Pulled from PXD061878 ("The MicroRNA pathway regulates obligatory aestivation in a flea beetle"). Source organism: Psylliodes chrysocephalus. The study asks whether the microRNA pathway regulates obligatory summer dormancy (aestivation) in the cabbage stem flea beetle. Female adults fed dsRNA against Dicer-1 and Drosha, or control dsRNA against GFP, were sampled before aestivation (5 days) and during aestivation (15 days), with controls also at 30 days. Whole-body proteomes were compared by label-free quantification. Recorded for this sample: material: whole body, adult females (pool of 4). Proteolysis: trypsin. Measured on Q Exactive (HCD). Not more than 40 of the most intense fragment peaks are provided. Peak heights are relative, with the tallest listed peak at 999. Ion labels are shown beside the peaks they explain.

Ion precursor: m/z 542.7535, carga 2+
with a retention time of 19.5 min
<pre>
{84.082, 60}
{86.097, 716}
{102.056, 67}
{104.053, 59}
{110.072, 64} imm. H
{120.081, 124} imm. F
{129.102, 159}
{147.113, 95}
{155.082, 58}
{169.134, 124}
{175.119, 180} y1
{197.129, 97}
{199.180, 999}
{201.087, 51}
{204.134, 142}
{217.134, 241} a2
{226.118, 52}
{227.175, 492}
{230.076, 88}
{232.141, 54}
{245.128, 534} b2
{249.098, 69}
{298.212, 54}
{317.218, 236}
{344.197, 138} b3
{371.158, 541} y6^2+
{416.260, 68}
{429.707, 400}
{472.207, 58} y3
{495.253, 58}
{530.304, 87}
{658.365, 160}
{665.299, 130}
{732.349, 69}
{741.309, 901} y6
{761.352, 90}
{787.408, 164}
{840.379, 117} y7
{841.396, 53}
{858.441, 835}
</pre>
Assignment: FPVPGDC[Carbamidomethyl]HR (prob. 95%)
Mass error: +0.4 ppm | Cleavages seen: 4 of 8 | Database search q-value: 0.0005 | Protein match: Chitin-binding type-2 domain-containing protein (PSYICH_LOCUS1816, A0A9P0CDL5) | Position in protein: 178-186 | Taxon: Psylliodes chrysocephalus | Neutral mass: 1083.492 Da
Likely interfering peptide: IIAEQNGAIR [z=2] - b2 227.175, b3 298.212, y4 416.260, y5 530.304, y6 658.365, y7 787.408, y8 858.441